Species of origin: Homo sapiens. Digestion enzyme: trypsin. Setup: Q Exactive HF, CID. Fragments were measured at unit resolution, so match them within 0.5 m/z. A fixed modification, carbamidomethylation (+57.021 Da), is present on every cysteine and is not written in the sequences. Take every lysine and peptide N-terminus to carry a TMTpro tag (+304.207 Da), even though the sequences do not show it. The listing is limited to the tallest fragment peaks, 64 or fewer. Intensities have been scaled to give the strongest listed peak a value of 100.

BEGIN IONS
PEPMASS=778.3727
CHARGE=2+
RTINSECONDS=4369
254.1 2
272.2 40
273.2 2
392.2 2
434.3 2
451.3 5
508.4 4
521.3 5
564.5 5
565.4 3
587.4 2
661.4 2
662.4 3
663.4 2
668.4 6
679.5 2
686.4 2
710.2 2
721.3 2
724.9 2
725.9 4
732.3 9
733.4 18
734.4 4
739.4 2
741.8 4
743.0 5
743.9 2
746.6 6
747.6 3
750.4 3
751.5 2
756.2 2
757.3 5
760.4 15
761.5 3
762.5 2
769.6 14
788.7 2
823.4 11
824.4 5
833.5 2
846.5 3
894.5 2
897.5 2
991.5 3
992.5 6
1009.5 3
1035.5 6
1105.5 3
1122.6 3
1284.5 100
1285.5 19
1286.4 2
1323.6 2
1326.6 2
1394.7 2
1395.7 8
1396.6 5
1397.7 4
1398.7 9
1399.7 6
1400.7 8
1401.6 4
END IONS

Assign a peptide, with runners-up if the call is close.
SEPDLYCDPR
Conf.: 98%

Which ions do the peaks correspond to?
{"254.1": "y2-H2O", "272.2": "y2", "392.2": "b1", "521.3": "b2", "733.4": "b4", "734.4": "b4 iso1", "769.6": "precursor-H2O²⁺", "823.4": "y6", "824.4": "y6 iso1", "846.5": "b5", "991.5": "b6-H2O", "992.5": "b6-NH3", "1009.5": "b6", "1035.5": "y8", "1284.5": "b8", "1285.5": "b8 iso1"}

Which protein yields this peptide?
Plakophilin-1 (PKP1, Q13835), residues 155 to 164.